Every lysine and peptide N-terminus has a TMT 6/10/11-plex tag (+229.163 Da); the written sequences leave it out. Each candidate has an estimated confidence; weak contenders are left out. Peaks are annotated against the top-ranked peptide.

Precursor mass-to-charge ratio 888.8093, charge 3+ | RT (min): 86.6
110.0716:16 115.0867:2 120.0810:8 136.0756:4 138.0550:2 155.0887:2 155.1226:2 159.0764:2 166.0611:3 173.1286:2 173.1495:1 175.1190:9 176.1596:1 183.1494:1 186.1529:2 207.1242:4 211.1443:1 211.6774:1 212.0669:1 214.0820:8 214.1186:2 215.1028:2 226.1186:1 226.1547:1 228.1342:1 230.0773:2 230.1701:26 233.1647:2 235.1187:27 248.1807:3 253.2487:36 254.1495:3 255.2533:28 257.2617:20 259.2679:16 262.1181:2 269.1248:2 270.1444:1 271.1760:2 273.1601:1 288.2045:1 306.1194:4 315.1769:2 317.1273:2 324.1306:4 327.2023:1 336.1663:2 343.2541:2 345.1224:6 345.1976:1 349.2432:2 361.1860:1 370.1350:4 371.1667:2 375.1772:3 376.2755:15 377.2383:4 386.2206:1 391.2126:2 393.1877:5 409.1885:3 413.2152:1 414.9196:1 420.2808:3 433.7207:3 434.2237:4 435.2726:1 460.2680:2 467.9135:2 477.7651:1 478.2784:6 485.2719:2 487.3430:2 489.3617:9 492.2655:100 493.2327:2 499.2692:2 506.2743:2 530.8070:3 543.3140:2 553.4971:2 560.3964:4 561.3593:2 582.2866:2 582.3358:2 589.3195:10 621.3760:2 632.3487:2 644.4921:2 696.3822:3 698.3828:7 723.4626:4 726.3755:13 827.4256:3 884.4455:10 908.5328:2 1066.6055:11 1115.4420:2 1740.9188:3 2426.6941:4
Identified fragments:
175.1190,y1+
288.2045,y2+
435.2726,y3+
582.3358,y4+
696.3822,y5+
908.5328,y7+
1066.6055,y9+
377.2383,b1+
492.2655,b2+
589.3195,b3+
726.3755,b4+
827.4256,b5+
884.4455,b6+
499.2692,b7++
271.1760,y2-NH3+
433.7207,b6-H2O++
349.2432,a1+
698.3828,a4+
327.2023,int(LVN)
336.1663,int(PHT)
361.1860,int(VNF)
393.1877,int(PHTG)
409.1885,int(NFF)
506.2743,int(PHTGL)
110.0716,imm. H
120.0810,imm. F
230.1701,tag ion
Proposed peptides:
1) FDPHTGLLTGTNDGTLVNFFLR, confident
Modified residues: only the fixed ones | Formula: C119[13C]4H187N30[15N]O35 | Calculated mass: 2663.3910 Da | Precursor error: +5.6 ppm | Protein match: UDP-N-acetylglucosamine--dolichyl-phosphate N-acetylglucosaminephosphotransferase (KIW84_062670, A0A9D4W907) | Location: 362-383 | Species: Pisum sativum

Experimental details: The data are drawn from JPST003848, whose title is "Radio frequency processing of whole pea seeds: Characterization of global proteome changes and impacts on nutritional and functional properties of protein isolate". Biological source: Lathyrus oleraceus subsp. oleraceus. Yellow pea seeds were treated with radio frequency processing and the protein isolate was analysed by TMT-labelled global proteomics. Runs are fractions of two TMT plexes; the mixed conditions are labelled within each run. Sample conditions: material: seed protein isolate. Peptides were produced with trypsin as the protease. Measurements were performed with Q Exactive as the instrument.